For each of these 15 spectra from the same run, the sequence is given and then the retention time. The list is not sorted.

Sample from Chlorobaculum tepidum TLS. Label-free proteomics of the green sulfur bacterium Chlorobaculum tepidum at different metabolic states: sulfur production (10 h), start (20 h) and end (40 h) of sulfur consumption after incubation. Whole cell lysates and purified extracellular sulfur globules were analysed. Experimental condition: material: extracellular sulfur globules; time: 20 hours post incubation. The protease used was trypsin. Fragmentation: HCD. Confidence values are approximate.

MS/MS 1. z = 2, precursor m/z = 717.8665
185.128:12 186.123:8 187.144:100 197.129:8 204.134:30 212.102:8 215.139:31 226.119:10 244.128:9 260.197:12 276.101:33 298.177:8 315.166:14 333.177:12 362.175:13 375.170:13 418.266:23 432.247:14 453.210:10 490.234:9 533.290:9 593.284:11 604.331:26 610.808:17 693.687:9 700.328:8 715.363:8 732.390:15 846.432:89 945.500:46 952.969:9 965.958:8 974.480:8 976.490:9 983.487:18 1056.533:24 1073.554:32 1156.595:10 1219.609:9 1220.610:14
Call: TLM(ox)QVNQADSALK
Estimated confidence: very high
Assigned peaks: 185.128: internal AL | 187.144: a2 | 197.129: b2-18 | 215.139: b2 | 260.197: y2 | 276.101: internal M(ox)Q | 298.177: b3-64 | 362.175: b3 | 375.170: internal M(ox)QV | 418.266: y4 | 490.234: b4 | 533.290: y5 | 604.331: y6 | 715.363: y7-17 | 732.390: y7 | 846.432: y8 | 945.500: y9 | 1056.533: y10-17 | 1073.554: y10 | 1156.595: y11-64
Recorded at 31.7 min

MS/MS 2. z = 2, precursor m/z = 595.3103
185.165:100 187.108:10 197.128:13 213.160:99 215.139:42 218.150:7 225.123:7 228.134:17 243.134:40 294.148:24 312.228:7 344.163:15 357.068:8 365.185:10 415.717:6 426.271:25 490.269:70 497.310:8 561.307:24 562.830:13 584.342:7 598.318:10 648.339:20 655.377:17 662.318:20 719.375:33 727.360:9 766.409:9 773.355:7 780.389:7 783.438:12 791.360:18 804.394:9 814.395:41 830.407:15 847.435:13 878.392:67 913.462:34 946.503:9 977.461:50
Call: VLVSEGDPVM(ox)K
Estimated confidence: very high
Assigned peaks: 185.165: a2 | 187.108: internal VS | 197.128: internal PV | 213.160: b2 | 294.148: y2 | 312.228: b3 | 344.163: internal PVM(ox) | 426.271: y4-64 | 490.269: y4 | 598.318: y6-64 | 662.318: y6 | 727.360: y7-64 | 773.355: y7-18 | 791.360: y7 | 814.395: y8-64 | 878.392: y8 | 913.462: y9-64 | 977.461: y9
Looks chimeric with: ELVQASPVM(ox)AK (2+, m/z 594.82): 218.150: y2 | 243.134: b2 | 365.185: y3 | 561.307: y5 | 648.339: y6 | 719.375: y7 | 847.435: y8 | 946.503: y9
Recorded at 30.9 min

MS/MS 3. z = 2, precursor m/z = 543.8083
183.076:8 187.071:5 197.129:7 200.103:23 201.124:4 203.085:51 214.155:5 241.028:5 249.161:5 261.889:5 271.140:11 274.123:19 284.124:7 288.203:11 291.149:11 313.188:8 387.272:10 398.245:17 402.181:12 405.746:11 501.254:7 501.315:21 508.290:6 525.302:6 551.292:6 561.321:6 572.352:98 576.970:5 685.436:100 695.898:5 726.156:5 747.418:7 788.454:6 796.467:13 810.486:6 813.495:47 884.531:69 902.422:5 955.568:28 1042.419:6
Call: MAAQIANVLR
Estimated confidence: very high
Assigned peaks: 200.103: internal AQ | 203.085: b2 | 271.140: internal AAQ | 274.123: b3 | 288.203: y2 | 313.188: internal AQI | 387.272: y3 | 402.181: b4 | 501.315: y4 | 572.352: y5 | 685.436: y6 | 796.467: y7-17 | 813.495: y7 | 884.531: y8 | 955.568: y9
Recorded at 39.3 min

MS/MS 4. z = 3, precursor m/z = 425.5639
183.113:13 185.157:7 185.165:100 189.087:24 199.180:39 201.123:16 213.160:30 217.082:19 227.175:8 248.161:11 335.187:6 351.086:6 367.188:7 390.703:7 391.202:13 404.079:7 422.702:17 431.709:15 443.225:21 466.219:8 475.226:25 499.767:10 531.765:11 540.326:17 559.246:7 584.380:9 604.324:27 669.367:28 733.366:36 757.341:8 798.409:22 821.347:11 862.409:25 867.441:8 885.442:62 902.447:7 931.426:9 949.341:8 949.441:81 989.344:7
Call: VLISEEGRPM(ox)K
Estimated confidence: very high
Assigned peaks: 183.113: internal IS-18 | 185.165: a2 | 189.087: internal SE-28 | 199.180: internal LI-28 | 201.123: internal IS | 213.160: b2 | 217.082: internal SE | 227.175: internal LI | 335.187: y6-64^2 | 367.188: y6^2 | 391.202: y3 | 422.702: y7-18^2 | 431.709: y7^2 | 443.225: y8-64^2 | 466.219: y8-18^2 | 475.226: y8^2 | 499.767: y9-64^2 | 531.765: y9^2 | 540.326: y5-64 | 604.324: y5 | 669.367: y6-64 | 733.366: y6 | 798.409: y7-64 | 862.409: y7 | 885.442: y8-64 | 931.426: y8-18 | 949.441: y8
Recorded at 27.9 min

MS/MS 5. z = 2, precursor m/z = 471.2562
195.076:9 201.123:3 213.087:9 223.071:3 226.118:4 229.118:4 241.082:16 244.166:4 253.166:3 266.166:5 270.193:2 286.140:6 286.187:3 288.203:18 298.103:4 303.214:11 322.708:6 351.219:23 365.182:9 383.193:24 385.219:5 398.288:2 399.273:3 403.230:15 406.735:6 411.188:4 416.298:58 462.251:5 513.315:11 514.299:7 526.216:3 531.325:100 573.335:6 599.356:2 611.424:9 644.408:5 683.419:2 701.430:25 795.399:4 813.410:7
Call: (pyro)-QEGIDLRK
Estimated confidence: very high
Assigned peaks: 201.123: internal ID-28 | 213.087: a2 | 223.071: b2-18 | 229.118: internal ID | 241.082: b2 | 266.166: y4^2 | 270.193: internal LR | 286.140: internal GID | 286.187: y2-17 | 298.103: b3 | 303.214: y2 | 322.708: y5^2 | 351.219: y6^2 | 383.193: a4 | 385.219: internal DLR | 398.288: y3-18 | 399.273: y3-17 | 406.735: y7-18^2 | 411.188: b4 | 416.298: y3 | 462.251: parent-18^2 | 513.315: y4-18 | 514.299: y4-17 | 526.216: b5 | 531.325: y4 | 644.408: y5 | 683.419: y6-18 | 701.430: y6 | 795.399: b7
Recorded at 30.9 min

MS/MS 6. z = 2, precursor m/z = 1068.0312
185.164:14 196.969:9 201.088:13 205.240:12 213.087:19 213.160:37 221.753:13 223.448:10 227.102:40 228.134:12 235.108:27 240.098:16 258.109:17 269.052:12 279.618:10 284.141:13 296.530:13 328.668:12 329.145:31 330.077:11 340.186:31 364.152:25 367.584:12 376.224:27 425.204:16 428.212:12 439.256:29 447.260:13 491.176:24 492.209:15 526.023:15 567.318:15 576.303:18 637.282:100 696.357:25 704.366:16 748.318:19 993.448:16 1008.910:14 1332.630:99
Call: VLYAEQVPEIVQEPDYDK
Estimated confidence: very high
Assigned peaks: 185.164: a2 | 201.088: internal AE | 213.087: internal PD | 213.160: b2 | 227.102: internal PE | 228.134: internal QV | 235.108: internal YA | 240.098: internal EQ-18 | 258.109: internal EQ | 329.145: internal AEQ | 340.186: internal PEI | 364.152: internal YAE | 376.224: b3 | 425.204: y3 | 428.212: internal AEQV | 439.256: internal VPEI | 447.260: b4 | 491.176: internal PDYD | 492.209: internal YAEQ | 567.318: internal PEIVQ | 576.303: b5 | 637.282: y5 | 696.357: internal PEIVQE | 704.366: b6 | 748.318: y6-18 | 993.448: y8 | 1332.630: y11
Recorded at 41.9 min

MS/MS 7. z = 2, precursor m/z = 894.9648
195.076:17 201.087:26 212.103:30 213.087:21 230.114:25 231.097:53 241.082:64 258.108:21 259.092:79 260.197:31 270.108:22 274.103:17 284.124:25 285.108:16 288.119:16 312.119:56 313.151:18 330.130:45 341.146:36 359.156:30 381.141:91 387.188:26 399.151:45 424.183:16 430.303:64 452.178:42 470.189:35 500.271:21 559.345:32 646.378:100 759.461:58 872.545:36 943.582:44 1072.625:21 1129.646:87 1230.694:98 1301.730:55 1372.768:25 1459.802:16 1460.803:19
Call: EEASAATGEALLSEGLIK
Estimated confidence: very high
Assigned peaks: 201.087: internal EA | 212.103: internal ASA-18 | 230.114: internal ASA | 231.097: a2 | 241.082: b2-18 | 258.108: internal GEA | 259.092: b2 | 260.197: y2 | 270.108: internal EAS-18 | 274.103: internal SEG | 288.119: internal EAS | 312.119: b3-18 | 330.130: b3 | 359.156: internal EASA | 387.188: internal LSEG | 399.151: b4-18 | 430.303: y4 | 470.189: b5-18 | 559.345: y5 | 646.378: y6 | 759.461: y7 | 872.545: y8 | 943.582: y9 | 1072.625: y10 | 1129.646: y11 | 1230.694: y12 | 1301.730: y13 | 1372.768: y14 | 1459.802: y15 | 1460.803: y15 13C
Recorded at 43.8 min

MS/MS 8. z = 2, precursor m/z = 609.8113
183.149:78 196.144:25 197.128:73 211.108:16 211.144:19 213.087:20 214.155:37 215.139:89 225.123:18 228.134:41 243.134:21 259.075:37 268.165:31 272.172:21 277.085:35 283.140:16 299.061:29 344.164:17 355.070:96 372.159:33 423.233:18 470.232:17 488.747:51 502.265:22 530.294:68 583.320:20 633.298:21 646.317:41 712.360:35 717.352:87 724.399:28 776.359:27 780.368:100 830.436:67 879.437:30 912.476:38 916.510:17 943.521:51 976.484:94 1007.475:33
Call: EIPVFYHEGK
Estimated confidence: very high
Assigned peaks: 215.139: a2 | 225.123: b2-18 | 243.134: b2 | 470.232: y4 | 488.747: y8^2 | 633.298: y5 | 780.368: y6 | 879.437: y7 | 976.484: y8
Looks chimeric with: EM(ox)ILADDIAGR (2+, m/z 610.30): 277.085: b2 | 646.317: y6 | 717.352: y7 | 830.436: y8 | 943.521: y9
Recorded at 35.9 min

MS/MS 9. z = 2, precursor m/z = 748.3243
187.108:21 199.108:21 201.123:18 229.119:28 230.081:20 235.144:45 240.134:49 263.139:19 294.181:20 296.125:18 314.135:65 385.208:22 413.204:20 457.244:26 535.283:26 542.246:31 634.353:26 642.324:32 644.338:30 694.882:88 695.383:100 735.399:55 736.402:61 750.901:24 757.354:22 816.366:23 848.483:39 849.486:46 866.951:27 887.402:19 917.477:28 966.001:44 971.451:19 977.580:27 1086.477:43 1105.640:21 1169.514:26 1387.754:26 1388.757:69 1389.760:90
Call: VYM(ox)DDVDGQYFK
Estimated confidence: very high
Assigned peaks: 235.144: a2 | 263.139: b2 | 294.181: y2 | 457.244: y3 | 642.324: y5 | 757.354: y6 | 971.451: y8 | 1086.477: y9 | 1169.514: y10-64
Looks chimeric with: AAPAPTDVEPGEQKLTVSVSSR (3+, m/z 747.06): 240.134: b3 | 535.283: y5 | 634.353: y6 | 735.399: y7 | 848.483: y8 | 1387.754: y13
Recorded at 34.3 min

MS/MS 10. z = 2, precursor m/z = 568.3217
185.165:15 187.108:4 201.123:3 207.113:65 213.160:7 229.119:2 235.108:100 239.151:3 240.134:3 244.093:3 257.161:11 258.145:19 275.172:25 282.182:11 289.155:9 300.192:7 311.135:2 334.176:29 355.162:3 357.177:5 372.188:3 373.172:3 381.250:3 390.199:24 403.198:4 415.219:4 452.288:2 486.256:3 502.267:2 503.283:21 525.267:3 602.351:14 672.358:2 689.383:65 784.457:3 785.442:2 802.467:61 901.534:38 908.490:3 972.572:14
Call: YAVLSVIDQK
Estimated confidence: very high
Assigned peaks: 185.165: internal VL-28 | 187.108: internal SV | 201.123: internal LS | 207.113: a2 | 213.160: internal VL | 229.119: internal ID | 235.108: b2 | 244.093: internal DQ | 257.161: y2-18 | 258.145: y2-17 | 275.172: y2 | 282.182: internal VLS-18 | 300.192: internal VLS | 334.176: b3 | 357.177: internal IDQ | 372.188: y3-18 | 373.172: y3-17 | 390.199: y3 | 415.219: internal SVID | 486.256: y4-17 | 503.283: y4 | 602.351: y5 | 672.358: y6-17 | 689.383: y6 | 784.457: y7-18 | 785.442: y7-17 | 802.467: y7 | 901.534: y8 | 972.572: y9
Recorded at 40.4 min

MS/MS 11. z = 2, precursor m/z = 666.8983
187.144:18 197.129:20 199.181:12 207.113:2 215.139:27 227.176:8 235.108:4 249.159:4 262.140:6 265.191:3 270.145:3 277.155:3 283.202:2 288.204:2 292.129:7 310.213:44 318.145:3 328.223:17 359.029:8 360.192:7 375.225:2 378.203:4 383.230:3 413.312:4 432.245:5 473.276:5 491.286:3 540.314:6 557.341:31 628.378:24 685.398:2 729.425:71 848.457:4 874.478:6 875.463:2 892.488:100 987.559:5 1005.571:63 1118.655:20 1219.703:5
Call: ITILYTAPTAIR
Estimated confidence: very high
Assigned peaks: 187.144: a2 | 197.129: b2-18 | 199.181: internal IL-28 | 215.139: b2 | 227.176: internal IL | 249.159: internal LY-28 | 270.145: internal TAP | 277.155: internal LY | 288.204: y2 | 310.213: b3-18 | 328.223: b3 | 360.192: internal LYT-18 | 378.203: internal LYT | 383.230: internal PTAI | 491.286: internal TILY | 540.314: y5-17 | 557.341: y5 | 628.378: y6 | 729.425: y7 | 874.478: y8-18 | 875.463: y8-17 | 892.488: y8 | 987.559: y9-18 | 1005.571: y9 | 1118.655: y10 | 1219.703: y11
Recorded at 42.8 min

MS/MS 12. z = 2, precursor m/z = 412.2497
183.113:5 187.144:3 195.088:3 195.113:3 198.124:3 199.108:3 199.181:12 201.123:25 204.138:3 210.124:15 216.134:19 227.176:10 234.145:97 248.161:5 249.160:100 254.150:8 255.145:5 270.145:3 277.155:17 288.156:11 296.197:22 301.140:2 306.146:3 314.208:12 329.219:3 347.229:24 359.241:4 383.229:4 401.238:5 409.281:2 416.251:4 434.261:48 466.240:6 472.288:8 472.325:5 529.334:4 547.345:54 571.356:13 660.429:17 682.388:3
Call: YLISISK
Estimated confidence: very high
Assigned peaks: 183.113: internal IS-18 | 199.181: internal LI-28 | 201.123: internal IS | 216.134: y2-18 | 227.176: internal LI | 234.145: y2 | 249.160: a2 | 270.145: internal SIS-18 | 277.155: b2 | 288.156: internal SIS | 296.197: internal LIS-18 | 314.208: internal LIS | 329.219: y3-18 | 347.229: y3 | 401.238: internal ISIS | 416.251: y4-18 | 434.261: y4 | 529.334: y5-18 | 547.345: y5 | 660.429: y6
Recorded at 36.9 min

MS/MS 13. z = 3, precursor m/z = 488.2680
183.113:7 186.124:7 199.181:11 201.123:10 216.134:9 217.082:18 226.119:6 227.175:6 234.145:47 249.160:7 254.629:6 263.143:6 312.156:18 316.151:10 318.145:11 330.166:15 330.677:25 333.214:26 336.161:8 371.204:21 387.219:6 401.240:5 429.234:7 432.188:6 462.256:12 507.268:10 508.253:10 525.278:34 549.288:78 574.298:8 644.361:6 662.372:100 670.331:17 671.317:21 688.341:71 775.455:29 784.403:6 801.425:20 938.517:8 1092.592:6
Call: AGKNPGYILSEVSK
Estimated confidence: very high
Assigned peaks: 183.113: internal LS-18 | 186.124: internal GK | 199.181: internal IL-28 | 201.123: internal LS | 216.134: y2-18 | 217.082: internal SE | 226.119: b5-17^2 | 227.175: internal IL | 234.145: y2 | 254.629: b6-17^2 | 263.143: b6^2 | 312.156: internal LSE-18 | 316.151: internal SEV | 318.145: internal PGY | 330.166: internal LSE | 333.214: y3 | 336.161: b7-17^2 | 371.204: b4 | 429.234: internal LSEV | 432.188: internal NPGY | 462.256: y4 | 507.268: b6-18 | 508.253: b6-17 | 525.278: b6 | 549.288: y5 | 644.361: y6-18 | 662.372: y6 | 670.331: b7-18 | 671.317: b7-17 | 688.341: b7 | 775.455: y7 | 784.403: b8-17 | 801.425: b8 | 938.517: y8 | 1092.592: y10
Recorded at 36.2 min

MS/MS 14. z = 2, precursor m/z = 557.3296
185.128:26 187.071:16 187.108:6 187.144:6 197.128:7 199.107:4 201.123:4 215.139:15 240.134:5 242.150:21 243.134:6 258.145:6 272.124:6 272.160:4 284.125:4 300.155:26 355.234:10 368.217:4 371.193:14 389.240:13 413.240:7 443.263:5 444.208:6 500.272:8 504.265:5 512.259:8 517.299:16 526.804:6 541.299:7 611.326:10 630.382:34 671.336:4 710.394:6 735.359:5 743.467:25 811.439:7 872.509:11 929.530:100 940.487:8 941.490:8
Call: ALGEIIQLEK
Estimated confidence: very high
Assigned peaks: 185.128: b2 | 187.071: internal GE | 215.139: internal EI-28 | 242.150: b3 | 243.134: internal EI | 258.145: y2-18 | 300.155: internal LGE | 355.234: internal IIQ | 371.193: b4 | 389.240: y3 | 413.240: internal LGEI | 500.272: y4-17 | 517.299: y4 | 630.382: y5 | 743.467: y6 | 872.509: y7 | 929.530: y8
Recorded at 41.4 min

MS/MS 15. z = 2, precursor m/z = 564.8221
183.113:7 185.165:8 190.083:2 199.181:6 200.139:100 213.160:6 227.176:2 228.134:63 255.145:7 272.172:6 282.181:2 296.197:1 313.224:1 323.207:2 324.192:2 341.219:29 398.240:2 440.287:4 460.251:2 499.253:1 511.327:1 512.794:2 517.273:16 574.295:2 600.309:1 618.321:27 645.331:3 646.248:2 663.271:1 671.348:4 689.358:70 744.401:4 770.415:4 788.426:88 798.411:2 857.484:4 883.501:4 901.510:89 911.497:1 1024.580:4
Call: NIIVATGSTPR
Estimated confidence: very high
Assigned peaks: 185.165: internal IV-28 | 199.181: internal II-28 | 200.139: a2 | 213.160: internal IV | 227.176: internal II | 228.134: b2 | 255.145: y2-17 | 272.172: y2 | 313.224: a3 | 323.207: b3-18 | 324.192: b3-17 | 341.219: b3 | 440.287: b4 | 460.251: y4 | 511.327: b5 | 517.273: y5 | 600.309: y6-18 | 618.321: y6 | 671.348: y7-18 | 689.358: y7 | 770.415: y8-18 | 788.426: y8 | 883.501: y9-18 | 901.510: y9
Recorded at 32.4 min